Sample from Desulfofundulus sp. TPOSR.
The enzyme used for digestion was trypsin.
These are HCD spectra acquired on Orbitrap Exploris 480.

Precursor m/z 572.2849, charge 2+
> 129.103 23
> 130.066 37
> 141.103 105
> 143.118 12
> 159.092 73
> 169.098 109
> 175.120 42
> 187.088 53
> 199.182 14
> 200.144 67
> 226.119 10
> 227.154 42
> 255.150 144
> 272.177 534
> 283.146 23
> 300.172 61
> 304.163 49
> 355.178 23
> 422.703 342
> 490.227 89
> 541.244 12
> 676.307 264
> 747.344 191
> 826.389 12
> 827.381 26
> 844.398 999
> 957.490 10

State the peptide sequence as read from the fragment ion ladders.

The precursor ion at m/z 572.2849 carries charge 2+, so its neutral mass is 1142.555 Da.

Reading the y ions from the C-terminus, with water plus a proton (19.018) as the start:
y1 175.120: +156.102 = R
y2 304.163: +129.043 = E
y? 490.227: +186.064 = a gap, perhaps W, or A + D, or E + G
y? 676.307: +186.080 = W
y? 747.344: +71.037 = A
y? 844.398: +97.054 = P
y? 957.490: +113.092 = L/I
Interval from the last y ion to the full peptide (MH+): 186.07 = W

Reading, N- to C-terminus: WLPAW[gap 186.064]ER (unresolved stretches are given as masses). I and L are not distinguished.

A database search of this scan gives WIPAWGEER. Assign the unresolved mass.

The gap of 186.064 is GE, calculated 186.064.
Whole peptide: calculated 1142.551 Da, measured 1142.555.

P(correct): 0.99
What each peak is:
- 175.120: y1
- 304.163: y2
- 490.227: y4
- 676.307: y5
- 747.344: y6
- 844.398: y7
- 422.703: y7^2
- 957.490: y8
- 300.172: b2
- 826.389: y7-H2O
- 272.177: a2
- 141.103: internal-PA-CO
- 169.098: internal-PA
- 355.178: internal-PAW
- 541.244: internal-PAWGE
- 159.092: W immonium